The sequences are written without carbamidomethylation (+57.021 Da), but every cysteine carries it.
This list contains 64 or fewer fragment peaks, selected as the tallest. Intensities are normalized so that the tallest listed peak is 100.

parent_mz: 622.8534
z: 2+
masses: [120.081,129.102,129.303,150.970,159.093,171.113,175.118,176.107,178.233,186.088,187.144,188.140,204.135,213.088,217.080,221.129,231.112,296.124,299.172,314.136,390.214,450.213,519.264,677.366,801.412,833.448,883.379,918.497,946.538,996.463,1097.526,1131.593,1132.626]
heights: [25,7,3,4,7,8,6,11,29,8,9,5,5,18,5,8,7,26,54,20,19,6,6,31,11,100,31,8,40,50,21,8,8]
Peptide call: IGQIGVSSIWGK
Confidence in the match: 0.99
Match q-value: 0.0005
Identified fragments:
* 129.102 = y1-H2O
* 159.093 = imm(W)
* 171.113 = b2
* 186.088 = GQ internal
* 204.135 = y2
* 299.172 = b3
* 390.214 = y3
* 677.366 = y6
* 833.448 = y8
* 946.538 = y9

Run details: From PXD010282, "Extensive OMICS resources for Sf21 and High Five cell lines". Organisms in this study: Spodoptera frugiperda and Trichoplusia ni. Sample conditions: strain: High Five; material: cells; extract: tryptic peptides, high pH reversed-phase prefractionated; method: MaxQuant Andromeda peak list, HCD FTMS. Protein cleavage by trypsin. The software merged each recognised isotope cluster into one peak at charge 1.